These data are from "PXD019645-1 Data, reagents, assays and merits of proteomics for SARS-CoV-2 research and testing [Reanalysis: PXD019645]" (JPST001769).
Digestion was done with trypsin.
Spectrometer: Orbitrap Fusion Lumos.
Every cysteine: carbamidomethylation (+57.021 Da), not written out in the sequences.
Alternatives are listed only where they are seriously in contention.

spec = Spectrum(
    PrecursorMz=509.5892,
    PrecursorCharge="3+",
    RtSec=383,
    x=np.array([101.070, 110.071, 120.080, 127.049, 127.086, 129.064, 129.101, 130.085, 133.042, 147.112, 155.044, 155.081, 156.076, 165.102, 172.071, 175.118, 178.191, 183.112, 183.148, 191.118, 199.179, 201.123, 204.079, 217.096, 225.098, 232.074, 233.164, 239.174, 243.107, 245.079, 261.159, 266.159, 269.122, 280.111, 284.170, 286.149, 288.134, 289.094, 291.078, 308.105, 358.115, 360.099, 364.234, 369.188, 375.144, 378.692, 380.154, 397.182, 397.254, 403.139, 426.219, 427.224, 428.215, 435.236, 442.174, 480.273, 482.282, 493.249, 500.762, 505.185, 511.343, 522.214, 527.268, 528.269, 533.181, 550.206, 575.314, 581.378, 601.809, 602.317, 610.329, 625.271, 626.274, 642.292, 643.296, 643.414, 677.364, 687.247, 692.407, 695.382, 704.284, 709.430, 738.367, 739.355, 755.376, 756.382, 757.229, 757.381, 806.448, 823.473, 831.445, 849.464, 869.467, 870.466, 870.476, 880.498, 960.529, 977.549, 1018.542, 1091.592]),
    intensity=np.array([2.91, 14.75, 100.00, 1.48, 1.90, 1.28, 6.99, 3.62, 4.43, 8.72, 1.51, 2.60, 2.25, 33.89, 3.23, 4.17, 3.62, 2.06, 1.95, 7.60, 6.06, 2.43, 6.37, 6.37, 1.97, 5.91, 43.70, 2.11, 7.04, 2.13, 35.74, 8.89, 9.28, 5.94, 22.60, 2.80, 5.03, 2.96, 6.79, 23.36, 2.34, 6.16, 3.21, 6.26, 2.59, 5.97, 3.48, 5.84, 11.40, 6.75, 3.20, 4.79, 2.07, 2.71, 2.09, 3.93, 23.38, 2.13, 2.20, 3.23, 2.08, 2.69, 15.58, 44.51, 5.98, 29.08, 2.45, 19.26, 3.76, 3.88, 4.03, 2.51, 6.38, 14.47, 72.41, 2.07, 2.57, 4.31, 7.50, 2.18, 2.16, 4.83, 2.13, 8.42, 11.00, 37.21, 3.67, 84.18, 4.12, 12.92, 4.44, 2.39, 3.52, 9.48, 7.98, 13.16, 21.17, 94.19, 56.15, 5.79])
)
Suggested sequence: FCAGNPGNQALLHK (99%)
PTMs: only the fixed ones | Chemical formula: C66H103N21O19S | Calculated monoisotopic mass: 1525.7460 Da | Bond coverage: 10 of 13 | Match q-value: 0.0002 | Observed mass: 1525.746 Da
Fragment ions: 101.070 is immonium Q, 110.071 is immonium H, 120.080 is immonium F, 129.101 is y_1-H2O, 130.085 is y_1-NH3, 133.042 is immonium C(cam), 147.112 is y_1, 243.107 is internal-AGN, 266.159 is y_2-H2O, 269.122 is internal-GNP, 280.111 is a_2, 284.170 is y_2, 289.094 is internal-CAG, 308.105 is b_2, 364.234 is internal-LLH, 397.182 is internal-PGNQ, 397.254 is y_3, 403.139 is internal-CAGN, 522.214 is a_5, 533.181 is b_5-NH3, 550.206 is b_5, 581.378 is y_5, 610.329 is y_12^2, 687.247 is b_7-NH3, 692.407 is y_6-NH3, 704.284 is b_7, 709.430 is y_6, 806.448 is y_7-NH3, 823.473 is y_7, 880.498 is y_8, 960.529 is y_9-NH3, 977.549 is y_9, 1091.592 is y_10
Likely co-fragmented peptide: FLIDTHNR (2+), giving 175.118 is y_1, 261.159 is b_2, 426.219 is y_3, 527.268 is y_4, 642.292 is y_5, 755.376 is y_6